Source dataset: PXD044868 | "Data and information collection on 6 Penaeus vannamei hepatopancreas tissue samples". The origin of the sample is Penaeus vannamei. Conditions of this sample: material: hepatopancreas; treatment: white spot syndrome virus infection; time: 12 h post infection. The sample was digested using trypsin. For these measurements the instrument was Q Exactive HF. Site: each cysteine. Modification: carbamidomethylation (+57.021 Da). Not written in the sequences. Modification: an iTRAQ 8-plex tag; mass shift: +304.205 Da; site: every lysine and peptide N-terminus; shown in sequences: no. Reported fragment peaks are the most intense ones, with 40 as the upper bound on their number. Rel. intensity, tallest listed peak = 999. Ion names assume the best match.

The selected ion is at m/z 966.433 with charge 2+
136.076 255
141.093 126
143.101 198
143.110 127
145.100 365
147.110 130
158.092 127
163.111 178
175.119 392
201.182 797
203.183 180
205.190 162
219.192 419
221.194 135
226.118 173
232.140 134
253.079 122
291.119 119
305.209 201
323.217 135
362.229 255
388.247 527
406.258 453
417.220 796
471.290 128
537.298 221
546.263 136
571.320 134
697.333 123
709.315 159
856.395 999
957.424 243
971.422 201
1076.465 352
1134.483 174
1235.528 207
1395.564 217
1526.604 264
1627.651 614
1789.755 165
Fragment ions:
Y immonium	136.076
y1-NH3	158.092
y1	175.119
y2	232.140
b1	406.258
y4	417.220
b2	537.298
y5	546.263
b3	697.333
y7	856.395
parent-H2O 2+	957.424
y8	971.422
b6	1076.465
y9	1134.483
y10	1235.528
y11	1395.564
y12	1526.604
Rank 1: TMCTYDFYEGQGR
Posterior probability: 0.99
PTMs: only the fixed ones
Formula: C76[13C]7H122N21[15N]O27S2
Explained intensity: 49%
Bonds covered: 10 of 12
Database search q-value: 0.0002
Protein: Nucleoside phosphorylase domain-containing protein (C7M84_004472, A0A3R7SVD6)
Protein positions: 118-130
Protein's organism: Penaeus vannamei